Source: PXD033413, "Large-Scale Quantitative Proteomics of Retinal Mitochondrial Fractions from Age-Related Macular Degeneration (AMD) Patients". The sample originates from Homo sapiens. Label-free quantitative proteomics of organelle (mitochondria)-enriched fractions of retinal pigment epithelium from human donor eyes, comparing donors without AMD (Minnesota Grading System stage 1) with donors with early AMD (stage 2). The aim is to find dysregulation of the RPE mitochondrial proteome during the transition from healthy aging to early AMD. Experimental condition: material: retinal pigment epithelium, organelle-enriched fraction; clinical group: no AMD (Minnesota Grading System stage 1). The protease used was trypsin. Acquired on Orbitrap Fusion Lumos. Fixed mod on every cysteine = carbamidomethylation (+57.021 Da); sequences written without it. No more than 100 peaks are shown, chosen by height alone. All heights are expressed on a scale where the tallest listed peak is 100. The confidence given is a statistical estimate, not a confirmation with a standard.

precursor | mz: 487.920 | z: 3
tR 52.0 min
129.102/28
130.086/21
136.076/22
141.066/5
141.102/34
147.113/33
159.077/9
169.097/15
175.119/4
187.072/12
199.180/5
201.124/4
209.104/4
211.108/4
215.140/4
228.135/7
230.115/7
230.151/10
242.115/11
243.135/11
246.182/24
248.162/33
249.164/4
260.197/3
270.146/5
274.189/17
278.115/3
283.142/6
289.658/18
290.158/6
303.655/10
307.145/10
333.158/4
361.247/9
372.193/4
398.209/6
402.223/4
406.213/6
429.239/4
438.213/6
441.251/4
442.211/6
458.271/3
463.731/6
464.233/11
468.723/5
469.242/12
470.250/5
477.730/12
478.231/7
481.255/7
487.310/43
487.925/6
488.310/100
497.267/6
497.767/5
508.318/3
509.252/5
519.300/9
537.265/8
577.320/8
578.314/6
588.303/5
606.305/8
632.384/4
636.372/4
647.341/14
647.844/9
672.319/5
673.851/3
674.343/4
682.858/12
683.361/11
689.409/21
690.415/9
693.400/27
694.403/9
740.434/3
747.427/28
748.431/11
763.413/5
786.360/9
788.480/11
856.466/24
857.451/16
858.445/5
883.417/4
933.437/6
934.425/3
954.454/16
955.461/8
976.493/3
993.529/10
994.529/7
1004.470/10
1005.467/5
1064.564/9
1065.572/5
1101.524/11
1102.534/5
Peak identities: {"147.113": "y(1) +K", "248.162": "y(2) +T", "361.247": "y(3) +L", "508.318": "y(4) +F", "636.372": "y(6) +GA", "693.400": "y(7) +G", "856.466": "y(8) +Y", "993.529": "y(9) +H", "497.267": "y(9)^2", "1064.564": "y(10) +A", "647.341": "y(12)^2 +TQ", "682.858": "y(13)^2 +A", "169.097": "b(2) +PA", "270.146": "b(3) +T", "398.209": "b(4) +Q", "469.242": "b(5) +A", "606.305": "b(6) +H", "303.655": "b(6)^2", "883.417": "b(9) +YGG", "442.211": "b(9)^2", "954.454": "b(10) +A", "477.730": "b(10)^2", "1101.524": "b(11) +F", "129.102": "y(1)-H2O", "130.086": "y(1)-NH3", "230.151": "y(2)-H2O", "976.493": "y(9)-NH3", "588.303": "y(11)-NH3^2", "673.851": "y(13)-H2O^2", "674.343": "y(13)-NH3^2", "468.723": "b(10)-H2O^2", "141.102": "a(2)", "441.251": "a(5)", "578.314": "a(6)", "487.925": "p^3", "209.104": "internal-AH", "215.140": "internal-LT", "230.115": "internal-TQ", "278.115": "internal-YGG", "333.158": "internal-GGAF", "372.193": "internal-ATQA", "438.213": "internal-TQAH", "136.076": "Imm-Y", "249.164": "y(2) 13C", "478.231": "b(10)^2 13C", "497.767": "y(9)^2 13C", "647.844": "y(12)^2 13C", "683.361": "y(13)^2 13C", "694.403": "y(7) 13C", "955.461": "b(10) 13C", "994.529": "y(9) 13C", "1065.572": "y(10) 13C", "1102.534": "b(11) 13C"}
Match: PATQAHYGGAFLTK
Assignment confidence: 99%
PTMs: none; Molecular formula: C67H100N18O19; Cleavages seen: 13 of 13; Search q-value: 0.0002; Protein match: Retinol dehydrogenase 5 (RDH5, Q92781); Protein's organism: Homo sapiens; Observed mass: 1460.738 Da